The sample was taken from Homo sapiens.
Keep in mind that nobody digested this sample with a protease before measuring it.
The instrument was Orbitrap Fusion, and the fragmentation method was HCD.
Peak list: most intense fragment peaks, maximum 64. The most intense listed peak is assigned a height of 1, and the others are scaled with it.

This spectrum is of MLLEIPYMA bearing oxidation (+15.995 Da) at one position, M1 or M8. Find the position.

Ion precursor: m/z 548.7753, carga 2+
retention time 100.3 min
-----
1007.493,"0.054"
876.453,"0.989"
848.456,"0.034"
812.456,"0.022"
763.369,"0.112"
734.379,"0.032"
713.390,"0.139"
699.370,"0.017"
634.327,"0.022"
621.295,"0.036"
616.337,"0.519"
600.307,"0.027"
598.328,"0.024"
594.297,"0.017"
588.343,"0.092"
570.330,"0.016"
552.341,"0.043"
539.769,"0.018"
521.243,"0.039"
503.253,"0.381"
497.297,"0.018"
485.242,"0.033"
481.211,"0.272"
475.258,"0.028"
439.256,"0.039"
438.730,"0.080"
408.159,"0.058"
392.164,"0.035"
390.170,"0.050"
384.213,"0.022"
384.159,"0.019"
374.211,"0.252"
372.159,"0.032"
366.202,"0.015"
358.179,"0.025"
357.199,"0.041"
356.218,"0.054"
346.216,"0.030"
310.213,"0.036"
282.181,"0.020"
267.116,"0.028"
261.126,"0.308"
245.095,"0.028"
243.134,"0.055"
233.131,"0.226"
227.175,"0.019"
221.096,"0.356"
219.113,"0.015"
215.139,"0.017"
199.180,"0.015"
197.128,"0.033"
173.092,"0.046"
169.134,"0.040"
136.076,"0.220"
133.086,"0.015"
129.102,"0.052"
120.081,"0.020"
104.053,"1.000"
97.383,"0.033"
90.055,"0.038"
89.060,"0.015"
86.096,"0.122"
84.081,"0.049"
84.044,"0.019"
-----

Checked against b4+ at 503.253, b5+ at 616.337 and b7+ at 876.453: M1 fits, no fit for M8. Modification site M1, peptide M[Oxidation]LLEIPYMA.

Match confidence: very high, 99%
Identified fragments:
84.044,imm E-H2O
86.096,imm L/I
90.055,y1+
104.053,imm M
136.076,imm Y
197.128,b2-CH4SO+
199.180,int(LL-CO)
215.139,int(LE-CO)
221.096,y2+
227.175,int(LL)
233.131,a2+
243.134,int(LE)
261.126,b2+
310.213,b3-CH4SO+
346.216,a3+
356.218,int(LLE)
374.211,b3+
384.159,y3+
392.164,int(PYM)
439.256,b4-CH4SO+
475.258,a4+
481.211,y4+
485.242,b4-H2O+
503.253,b4+
539.769,prec-H2O++
552.341,b5-CH4SO+
588.343,a5+
594.297,y5+
598.328,b5-H2O+
616.337,b5+
713.390,b6+
812.456,b7-CH4SO+
848.456,a7+
876.453,b7+
1007.493,b8+